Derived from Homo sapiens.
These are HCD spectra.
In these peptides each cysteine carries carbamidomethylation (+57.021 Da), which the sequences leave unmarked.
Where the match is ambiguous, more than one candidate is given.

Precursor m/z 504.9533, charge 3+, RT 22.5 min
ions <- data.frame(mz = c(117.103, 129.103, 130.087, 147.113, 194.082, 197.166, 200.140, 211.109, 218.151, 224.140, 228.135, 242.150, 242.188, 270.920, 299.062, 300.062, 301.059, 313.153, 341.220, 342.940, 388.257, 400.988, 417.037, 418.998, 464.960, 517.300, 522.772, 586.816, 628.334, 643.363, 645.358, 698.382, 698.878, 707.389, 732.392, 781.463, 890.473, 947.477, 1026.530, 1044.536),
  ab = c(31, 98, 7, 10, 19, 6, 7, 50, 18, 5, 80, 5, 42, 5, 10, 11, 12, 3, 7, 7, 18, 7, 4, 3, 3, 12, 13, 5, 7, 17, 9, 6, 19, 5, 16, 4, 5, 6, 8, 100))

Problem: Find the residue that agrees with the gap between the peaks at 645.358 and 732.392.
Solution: A difference of 87.034 is observed; it matches serine (S), residue mass 87.032.

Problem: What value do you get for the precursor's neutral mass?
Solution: In daltons, 1511.838, from (m/z − 1.00728) × 3.

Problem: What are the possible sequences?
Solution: VQLKPGGTSQEGIAK
Reliability: 99%

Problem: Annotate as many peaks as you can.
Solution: 147.113 y1+, 218.151 y2+, 388.257 y4+, 517.300 y5+, 645.358 y6+, 732.392 y7+, 947.477 y10+, 1044.536 y11+, 522.772 y11++, 586.816 y12++, 643.363 y13++, 707.389 y14++, 228.135 b2+, 341.220 b3+, 781.463 b8+, 129.103 y1-H2O+, 130.087 y1-NH3+, 628.334 y6-NH3+, 1026.530 y11-H2O+, 698.382 y14-H2O++, 698.878 y14-NH3++, 211.109 b2-NH3+, 200.140 a2+, 242.150 internal QL, 242.188 internal LK, 313.153 internal PGGT